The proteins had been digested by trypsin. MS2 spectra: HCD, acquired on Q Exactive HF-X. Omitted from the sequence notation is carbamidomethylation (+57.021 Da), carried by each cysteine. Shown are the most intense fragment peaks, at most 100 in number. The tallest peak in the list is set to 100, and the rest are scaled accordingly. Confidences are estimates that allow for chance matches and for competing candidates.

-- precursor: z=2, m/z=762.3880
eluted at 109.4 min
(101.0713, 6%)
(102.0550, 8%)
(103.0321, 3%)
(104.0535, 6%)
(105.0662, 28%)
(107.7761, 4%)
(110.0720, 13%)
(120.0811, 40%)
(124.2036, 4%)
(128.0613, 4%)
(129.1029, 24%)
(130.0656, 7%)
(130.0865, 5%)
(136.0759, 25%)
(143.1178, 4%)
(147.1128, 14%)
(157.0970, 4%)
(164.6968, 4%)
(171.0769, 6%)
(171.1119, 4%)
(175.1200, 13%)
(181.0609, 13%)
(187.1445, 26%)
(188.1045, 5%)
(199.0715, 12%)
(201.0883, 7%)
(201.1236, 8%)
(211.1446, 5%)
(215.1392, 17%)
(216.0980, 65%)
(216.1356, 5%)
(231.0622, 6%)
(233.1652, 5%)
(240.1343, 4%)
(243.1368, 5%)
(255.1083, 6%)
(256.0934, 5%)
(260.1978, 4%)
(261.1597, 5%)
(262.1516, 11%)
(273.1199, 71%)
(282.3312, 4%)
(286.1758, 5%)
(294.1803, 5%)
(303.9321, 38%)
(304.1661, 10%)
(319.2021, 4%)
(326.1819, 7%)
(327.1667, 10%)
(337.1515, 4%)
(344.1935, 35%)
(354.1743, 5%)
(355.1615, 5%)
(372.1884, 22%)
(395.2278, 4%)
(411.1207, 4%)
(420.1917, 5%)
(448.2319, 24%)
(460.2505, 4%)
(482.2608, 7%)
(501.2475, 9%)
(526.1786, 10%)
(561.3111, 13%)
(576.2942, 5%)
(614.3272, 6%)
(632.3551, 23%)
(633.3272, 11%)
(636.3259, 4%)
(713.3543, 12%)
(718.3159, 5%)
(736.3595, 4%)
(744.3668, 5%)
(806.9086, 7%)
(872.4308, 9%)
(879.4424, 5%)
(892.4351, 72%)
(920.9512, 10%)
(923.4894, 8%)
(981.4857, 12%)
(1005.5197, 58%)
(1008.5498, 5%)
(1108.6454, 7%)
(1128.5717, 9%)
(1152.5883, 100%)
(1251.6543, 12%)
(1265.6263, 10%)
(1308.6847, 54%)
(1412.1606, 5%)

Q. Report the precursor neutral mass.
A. A neutral mass of 1522.761 Da follows from (m/z − 1.00728) × 2.

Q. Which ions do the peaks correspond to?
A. y1 175.12; y2 262.15; y3 448.23; y4 561.31; y5 632.36; y8 1005.52; y9 1152.59; y10 1251.65; y11 1308.68; b2 216.10; b3 273.12; b4 372.19; y6-NH3 744.37; b2-NH3 199.07; b3-H2O 255.11; b3-NH3 256.09; b4-H2O 354.17; b4-NH3 355.16; b5-H2O 501.25; b6-H2O 614.33; a2 188.10; a4 344.19; int(GV-CO) 129.10; int(GV) 157.10; int(EA) 201.09; int(FL-CO) 233.17; int(FL) 261.16; int(GVF) 304.17; Q immonium 101.07; E immonium 102.06; M immonium 104.05; F immonium 120.08

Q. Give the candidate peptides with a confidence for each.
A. SQGVFLMEAIWSR, 99%

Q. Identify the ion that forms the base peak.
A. Identity of m/z 1152.5883: y9 - the last 9 residues (FLMEAIWSR), charge 1+.

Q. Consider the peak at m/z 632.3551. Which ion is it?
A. mz=632.3551; ion=y5; description=the last 5 residues (AIWSR), charge 1+